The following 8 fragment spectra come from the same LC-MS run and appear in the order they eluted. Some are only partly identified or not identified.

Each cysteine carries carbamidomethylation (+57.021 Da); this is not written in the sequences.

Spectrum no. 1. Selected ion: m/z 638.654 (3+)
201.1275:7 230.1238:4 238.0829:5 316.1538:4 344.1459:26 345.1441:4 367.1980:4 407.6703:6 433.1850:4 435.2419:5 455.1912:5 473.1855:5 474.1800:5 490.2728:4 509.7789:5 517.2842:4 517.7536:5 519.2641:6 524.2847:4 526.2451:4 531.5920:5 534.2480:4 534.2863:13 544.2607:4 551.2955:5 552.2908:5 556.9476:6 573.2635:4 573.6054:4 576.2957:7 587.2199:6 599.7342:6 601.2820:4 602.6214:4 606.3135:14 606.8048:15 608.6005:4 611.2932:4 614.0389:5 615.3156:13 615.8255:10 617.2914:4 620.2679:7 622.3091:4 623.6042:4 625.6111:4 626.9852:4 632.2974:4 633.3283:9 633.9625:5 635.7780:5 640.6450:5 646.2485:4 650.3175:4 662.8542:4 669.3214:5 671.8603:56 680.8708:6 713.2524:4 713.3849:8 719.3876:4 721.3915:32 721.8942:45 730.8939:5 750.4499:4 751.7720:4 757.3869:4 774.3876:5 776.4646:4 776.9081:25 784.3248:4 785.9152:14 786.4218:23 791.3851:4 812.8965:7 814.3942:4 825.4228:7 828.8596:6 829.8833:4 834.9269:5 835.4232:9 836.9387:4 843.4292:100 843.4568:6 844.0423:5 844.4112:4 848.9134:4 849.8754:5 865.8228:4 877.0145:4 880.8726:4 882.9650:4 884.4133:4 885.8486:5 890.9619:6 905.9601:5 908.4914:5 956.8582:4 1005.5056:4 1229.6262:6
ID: DIDEVLQT(-h2o)HTVFSNVSK
Est. probability: 0.55
Lower-ranked matches: DLDEVLQT(-h2o)HTVFSNVSK, probability 0.25; DLDEVLQTHT(-h2o)VFSNVSK, probability 0.10
Measured neutral mass: 1912.940 Da
Identified fragments for the leading candidate: {"y5": 534.2863, "y9(2+)": 509.7789, "y10(2+)": 551.2955, "y11": 1229.6262, "y11(2+)": 615.3156, "y12(2+)": 671.8603, "y13(2+)": 721.3915, "y14(2+)": 785.9152, "y15(2+)": 843.4292, "b3": 344.1459, "b4": 473.1855, "b14(2+)": 791.3851, "y11-H2O(2+)": 606.3135, "y11-NH3(2+)": 606.8048, "y12-H2O(2+)": 662.8542, "y14-H2O(2+)": 776.9081, "y15-NH3(2+)": 834.9269, "y16-H2O(2+)": 890.9619, "a3": 316.1538, "y13(2+) 13C": 721.8942, "y14(2+) 13C": 786.4218, "y15-NH3(2+) 13C": 835.4232}

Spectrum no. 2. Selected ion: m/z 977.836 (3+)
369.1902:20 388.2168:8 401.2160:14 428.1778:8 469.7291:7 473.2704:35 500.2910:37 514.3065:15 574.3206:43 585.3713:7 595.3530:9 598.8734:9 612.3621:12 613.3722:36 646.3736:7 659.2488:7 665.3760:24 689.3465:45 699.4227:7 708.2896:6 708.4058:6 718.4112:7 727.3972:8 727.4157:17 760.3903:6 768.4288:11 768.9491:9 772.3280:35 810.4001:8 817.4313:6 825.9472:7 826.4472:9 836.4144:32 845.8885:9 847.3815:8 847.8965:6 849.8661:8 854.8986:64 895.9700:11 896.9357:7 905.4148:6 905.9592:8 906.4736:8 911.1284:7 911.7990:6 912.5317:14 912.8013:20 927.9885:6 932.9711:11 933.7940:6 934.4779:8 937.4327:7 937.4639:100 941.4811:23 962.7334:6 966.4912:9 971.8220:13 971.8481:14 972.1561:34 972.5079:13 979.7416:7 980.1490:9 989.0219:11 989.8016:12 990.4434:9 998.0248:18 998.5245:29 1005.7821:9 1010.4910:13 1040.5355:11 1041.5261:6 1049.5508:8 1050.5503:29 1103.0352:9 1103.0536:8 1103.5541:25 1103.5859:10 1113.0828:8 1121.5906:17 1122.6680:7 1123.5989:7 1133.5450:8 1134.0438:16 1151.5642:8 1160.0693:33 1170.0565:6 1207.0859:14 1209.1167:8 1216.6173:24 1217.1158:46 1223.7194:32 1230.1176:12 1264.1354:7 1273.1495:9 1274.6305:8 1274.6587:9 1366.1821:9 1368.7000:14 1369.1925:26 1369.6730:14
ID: VTWLLNGKPLTPKDGAQVELNAATGDAK and an aluminium ion in place of three protons (+23.958 Da), position not fixed by the fragments
Est. probability: 0.40
Lower-ranked matches: none found
Measured neutral mass: 2930.486 Da
Identified fragments: {"y12": 1216.6173, "y17(2+)": 854.8986, "y18(2+)": 905.4148, "y20(2+)": 1010.4910, "y22(2+)": 1103.0536, "y23(2+)": 1160.0693, "y25(2+)": 1273.1495, "y26(2+)": 1366.1821, "b4": 500.2910, "b5": 613.3722, "b6": 727.4157, "b8": 912.5317, "b10": 1122.6680, "b11": 1223.7194, "b11(2+)": 612.3621, "y17-H2O(2+)": 845.8885, "y18-NH3(2+)": 896.9357, "y23-NH3(2+)": 1151.5642, "y25-H2O(2+)": 1264.1354, "b3-H2O": 369.1902, "b5-H2O": 595.3530, "a6": 699.4227, "parent-H2O(3+)": 971.8481, "parent-NH3(3+)": 972.1561, "TWL internal": 401.2160, "TWLL internal": 514.3065}

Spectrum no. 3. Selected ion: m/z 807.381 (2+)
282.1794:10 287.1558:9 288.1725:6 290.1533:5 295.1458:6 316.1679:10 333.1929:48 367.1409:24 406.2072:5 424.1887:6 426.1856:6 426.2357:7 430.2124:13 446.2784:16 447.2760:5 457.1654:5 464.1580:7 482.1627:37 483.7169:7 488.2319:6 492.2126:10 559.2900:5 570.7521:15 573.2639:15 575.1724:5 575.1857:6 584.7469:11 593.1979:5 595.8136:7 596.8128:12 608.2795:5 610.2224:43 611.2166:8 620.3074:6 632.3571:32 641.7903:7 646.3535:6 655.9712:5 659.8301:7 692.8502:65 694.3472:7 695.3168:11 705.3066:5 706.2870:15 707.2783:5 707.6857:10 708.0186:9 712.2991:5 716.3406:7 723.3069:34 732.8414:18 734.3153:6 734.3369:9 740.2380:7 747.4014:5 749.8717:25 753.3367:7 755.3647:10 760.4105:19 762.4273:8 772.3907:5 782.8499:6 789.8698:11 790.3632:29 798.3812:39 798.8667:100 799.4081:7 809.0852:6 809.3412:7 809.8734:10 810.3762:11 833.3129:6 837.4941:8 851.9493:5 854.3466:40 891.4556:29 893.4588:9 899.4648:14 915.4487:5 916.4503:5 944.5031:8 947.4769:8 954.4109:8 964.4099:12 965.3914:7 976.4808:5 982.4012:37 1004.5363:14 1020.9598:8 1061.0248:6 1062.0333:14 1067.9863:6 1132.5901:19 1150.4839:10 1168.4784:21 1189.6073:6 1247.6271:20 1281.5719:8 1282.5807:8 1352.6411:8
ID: DNHDQLMKWLWQ
Est. probability: 0.99
Lower-ranked matches: none found
Share of listed intensity explained: 42%
Bonds covered: 8 of 11
Measured neutral mass: 1612.747 Da
Identified fragments: {"y5": 760.4105, "y6": 891.4556, "y7": 1004.5363, "y8": 1132.5901, "y9": 1247.6271, "y10(2+)": 692.8502, "y11(2+)": 749.8717, "b3": 367.1409, "b4": 482.1627, "b5": 610.2224, "b6": 723.3069, "b7": 854.3466, "b11(2+)": 734.3369, "b4-H2O": 464.1580, "b5-NH3": 593.1979, "b6-H2O": 705.3066, "b6-NH3": 706.2870, "parent-H2O(2+)": 798.3812, "parent-NH3(2+)": 798.8667}

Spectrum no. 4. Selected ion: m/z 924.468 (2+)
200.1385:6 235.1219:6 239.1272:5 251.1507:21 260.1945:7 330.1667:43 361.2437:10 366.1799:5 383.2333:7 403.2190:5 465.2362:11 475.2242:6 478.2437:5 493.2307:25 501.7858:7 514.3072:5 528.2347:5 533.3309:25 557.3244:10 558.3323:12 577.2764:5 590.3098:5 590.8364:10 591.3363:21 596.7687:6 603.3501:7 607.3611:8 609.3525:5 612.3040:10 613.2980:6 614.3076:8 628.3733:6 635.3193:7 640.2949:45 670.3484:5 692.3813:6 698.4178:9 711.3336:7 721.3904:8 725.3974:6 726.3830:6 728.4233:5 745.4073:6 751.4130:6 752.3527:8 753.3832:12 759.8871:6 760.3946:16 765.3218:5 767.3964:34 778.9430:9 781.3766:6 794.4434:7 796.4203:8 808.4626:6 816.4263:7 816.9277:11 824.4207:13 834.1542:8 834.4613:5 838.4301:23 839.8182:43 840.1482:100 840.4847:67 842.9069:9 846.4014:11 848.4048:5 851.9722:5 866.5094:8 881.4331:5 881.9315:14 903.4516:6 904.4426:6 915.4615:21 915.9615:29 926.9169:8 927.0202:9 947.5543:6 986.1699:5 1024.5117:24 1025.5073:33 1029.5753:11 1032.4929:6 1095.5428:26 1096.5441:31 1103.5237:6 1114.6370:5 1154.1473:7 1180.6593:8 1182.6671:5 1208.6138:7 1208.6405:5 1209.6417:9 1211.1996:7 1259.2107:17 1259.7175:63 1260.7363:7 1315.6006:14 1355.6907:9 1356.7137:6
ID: SEIYFIAWAPDTATIK + a sodium ion in place of a proton (+21.982 Da) (site open)
Est. probability: 0.90
Lower-ranked matches: none found
Measured neutral mass: 1846.921 Da
Identified fragments: {"y2": 260.1945, "y3": 361.2437, "y5": 533.3309, "y6": 670.3484, "y7": 767.3964, "y8": 838.4301, "y9": 1024.5117, "y10": 1095.5428, "y11": 1208.6405, "y12": 1355.6907, "y13(2+)": 759.8871, "y14(2+)": 816.4263, "b3": 330.1667, "b4": 493.2307, "b5": 640.2949, "b6": 753.3832, "b7": 824.4207, "b11": 1315.6006, "b4-H2O": 475.2242, "a4": 465.2362, "a5": 612.3040, "a7": 796.4203, "parent-H2O(2+)": 915.4615, "parent-NH3(2+)": 915.9615, "y14(2+) 13C": 816.9277, "y10 13C": 1096.5441}

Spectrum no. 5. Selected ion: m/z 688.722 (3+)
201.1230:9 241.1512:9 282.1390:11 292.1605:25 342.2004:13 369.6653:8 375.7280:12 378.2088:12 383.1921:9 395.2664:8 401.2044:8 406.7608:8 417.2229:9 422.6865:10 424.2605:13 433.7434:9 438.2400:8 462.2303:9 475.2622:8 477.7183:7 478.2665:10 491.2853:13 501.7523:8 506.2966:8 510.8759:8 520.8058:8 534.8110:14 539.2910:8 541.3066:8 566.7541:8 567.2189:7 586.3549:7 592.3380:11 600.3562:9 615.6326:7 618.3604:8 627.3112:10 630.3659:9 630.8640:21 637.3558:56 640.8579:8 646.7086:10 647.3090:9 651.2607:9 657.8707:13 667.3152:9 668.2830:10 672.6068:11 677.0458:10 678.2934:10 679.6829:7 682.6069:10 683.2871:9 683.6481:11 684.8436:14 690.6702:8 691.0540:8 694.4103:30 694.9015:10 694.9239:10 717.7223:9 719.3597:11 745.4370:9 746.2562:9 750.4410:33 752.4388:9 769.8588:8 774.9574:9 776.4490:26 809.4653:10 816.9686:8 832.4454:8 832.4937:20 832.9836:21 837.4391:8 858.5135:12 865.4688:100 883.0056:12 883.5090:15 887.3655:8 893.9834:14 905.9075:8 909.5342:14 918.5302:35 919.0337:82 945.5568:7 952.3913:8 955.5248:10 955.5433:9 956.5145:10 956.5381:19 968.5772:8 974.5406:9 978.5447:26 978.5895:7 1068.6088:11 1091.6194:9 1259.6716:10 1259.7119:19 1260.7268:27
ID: EVATVYK(me)PAIIDLVDYIK
Est. probability: 0.70
Lower-ranked matches: none found
Measured neutral mass: 2063.144 Da
Identified fragments: {"y5": 637.3558, "y6": 750.4410, "y6(2+)": 375.7280, "y7": 865.4688, "y8": 978.5447, "y11": 1259.7119, "y11(2+)": 630.3659, "y14(2+)": 832.4937, "y15(2+)": 883.0056, "y16(2+)": 918.5302, "b4": 401.2044, "b11(2+)": 600.3562, "b12(2+)": 657.8707, "y16-H2O(2+)": 909.5342, "b4-H2O": 383.1921, "b9-H2O": 955.5248, "b9-NH3": 956.5145, "b9-H2O(2+)": 478.2665, "b10-H2O": 1068.6088, "b10-H2O(2+)": 534.8110, "b16-H2O(2+)": 893.9834, "a2": 201.1230, "IID internal": 342.2004, "PAII internal": 395.2664, "TVYK(me) internal": 506.2966, "y15(2+) 13C": 883.5090}

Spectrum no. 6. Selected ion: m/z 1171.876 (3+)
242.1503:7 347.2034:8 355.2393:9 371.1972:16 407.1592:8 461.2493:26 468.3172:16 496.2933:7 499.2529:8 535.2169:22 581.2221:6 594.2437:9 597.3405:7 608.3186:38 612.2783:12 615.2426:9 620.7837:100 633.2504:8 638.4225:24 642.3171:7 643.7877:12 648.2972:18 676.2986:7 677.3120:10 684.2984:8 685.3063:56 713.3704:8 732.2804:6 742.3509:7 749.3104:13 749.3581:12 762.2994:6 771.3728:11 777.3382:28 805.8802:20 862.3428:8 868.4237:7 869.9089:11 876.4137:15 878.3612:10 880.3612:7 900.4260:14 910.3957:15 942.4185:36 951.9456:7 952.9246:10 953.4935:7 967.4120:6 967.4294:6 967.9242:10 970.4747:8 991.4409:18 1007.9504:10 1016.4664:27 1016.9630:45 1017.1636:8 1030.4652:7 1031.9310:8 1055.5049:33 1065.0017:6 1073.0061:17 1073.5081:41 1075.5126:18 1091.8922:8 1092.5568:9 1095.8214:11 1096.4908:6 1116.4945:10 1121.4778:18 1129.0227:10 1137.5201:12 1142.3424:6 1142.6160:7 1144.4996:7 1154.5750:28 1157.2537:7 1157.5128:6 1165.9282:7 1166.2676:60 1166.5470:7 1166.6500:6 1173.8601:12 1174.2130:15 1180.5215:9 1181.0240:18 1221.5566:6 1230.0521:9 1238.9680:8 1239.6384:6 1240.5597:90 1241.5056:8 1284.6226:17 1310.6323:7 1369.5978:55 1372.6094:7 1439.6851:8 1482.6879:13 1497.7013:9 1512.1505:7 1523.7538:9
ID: LVPWTDDDLAED(me)IDYEQIEPNEQYFNTGR(me)
Est. probability: 0.15
Lower-ranked matches: LVPWTDDDLAE(me)DIDYEQIEPNEQYFNTGR(me), probability 0.10; LVPWTDDDLAEDID(me)YEQIEPNEQYFNTGR(me), probability 0.05
Measured neutral mass: 3512.606 Da
Identified fragments for the leading candidate: {"y3": 347.2034, "y4": 461.2493, "y5": 608.3186, "y6": 771.3728, "y14(2+)": 869.9089, "y20(2+)": 1230.0521, "b4": 496.2933, "b5": 597.3405, "b8": 942.4185, "b9": 1055.5049, "b13": 1497.7013, "y10-H2O": 1221.5566, "y11-NH3(2+)": 676.2986}

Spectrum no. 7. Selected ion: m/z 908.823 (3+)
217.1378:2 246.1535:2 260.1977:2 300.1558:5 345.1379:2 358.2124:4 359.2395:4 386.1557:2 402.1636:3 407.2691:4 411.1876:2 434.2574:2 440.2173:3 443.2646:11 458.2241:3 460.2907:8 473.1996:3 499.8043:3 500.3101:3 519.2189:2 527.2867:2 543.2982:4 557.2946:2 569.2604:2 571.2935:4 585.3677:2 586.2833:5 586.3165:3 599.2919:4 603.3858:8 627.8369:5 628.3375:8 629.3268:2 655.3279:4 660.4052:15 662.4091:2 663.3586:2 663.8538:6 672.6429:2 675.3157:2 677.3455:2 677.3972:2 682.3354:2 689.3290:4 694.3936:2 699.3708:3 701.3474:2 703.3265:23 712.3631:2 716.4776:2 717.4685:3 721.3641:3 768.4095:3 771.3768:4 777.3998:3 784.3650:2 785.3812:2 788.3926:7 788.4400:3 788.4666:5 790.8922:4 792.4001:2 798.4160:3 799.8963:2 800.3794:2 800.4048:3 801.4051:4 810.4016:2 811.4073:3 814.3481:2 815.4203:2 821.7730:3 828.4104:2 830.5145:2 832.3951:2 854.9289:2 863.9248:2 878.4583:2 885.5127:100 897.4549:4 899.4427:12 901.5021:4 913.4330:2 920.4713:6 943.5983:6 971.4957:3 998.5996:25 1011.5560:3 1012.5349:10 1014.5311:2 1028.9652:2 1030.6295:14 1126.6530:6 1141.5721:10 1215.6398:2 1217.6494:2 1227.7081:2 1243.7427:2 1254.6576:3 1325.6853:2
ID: unknown
Measured neutral mass: 2723.447 Da

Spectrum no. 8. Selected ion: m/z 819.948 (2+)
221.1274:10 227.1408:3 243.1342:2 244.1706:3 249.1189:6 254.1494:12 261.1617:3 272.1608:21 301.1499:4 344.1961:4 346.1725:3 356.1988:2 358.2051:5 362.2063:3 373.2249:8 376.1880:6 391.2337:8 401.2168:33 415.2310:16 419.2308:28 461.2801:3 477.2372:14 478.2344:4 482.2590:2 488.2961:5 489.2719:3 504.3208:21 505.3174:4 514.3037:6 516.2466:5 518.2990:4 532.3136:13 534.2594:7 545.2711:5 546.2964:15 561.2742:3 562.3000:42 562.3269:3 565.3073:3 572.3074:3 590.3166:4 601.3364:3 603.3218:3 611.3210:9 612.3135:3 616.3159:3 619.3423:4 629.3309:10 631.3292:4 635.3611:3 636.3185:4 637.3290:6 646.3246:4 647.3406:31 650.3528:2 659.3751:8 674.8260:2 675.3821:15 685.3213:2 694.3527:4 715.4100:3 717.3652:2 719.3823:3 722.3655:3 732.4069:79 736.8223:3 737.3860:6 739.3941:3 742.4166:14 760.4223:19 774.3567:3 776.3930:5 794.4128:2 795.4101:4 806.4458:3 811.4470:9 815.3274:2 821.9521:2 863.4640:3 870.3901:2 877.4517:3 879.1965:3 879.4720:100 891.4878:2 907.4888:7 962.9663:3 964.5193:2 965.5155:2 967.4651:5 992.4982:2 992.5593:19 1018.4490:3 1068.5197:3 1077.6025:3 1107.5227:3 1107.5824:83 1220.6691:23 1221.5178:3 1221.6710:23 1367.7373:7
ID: no peptide assigned
Measured neutral mass: 1637.881 Da

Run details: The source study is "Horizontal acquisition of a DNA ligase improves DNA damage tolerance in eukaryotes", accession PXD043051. Sample from Adineta vaga. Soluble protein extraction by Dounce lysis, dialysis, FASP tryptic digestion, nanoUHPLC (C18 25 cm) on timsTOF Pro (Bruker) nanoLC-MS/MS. Conditions of this sample: material: whole animal soluble protein extract. Protein cleavage by trypsin. What were the spectra measured on? timsTOF Pro.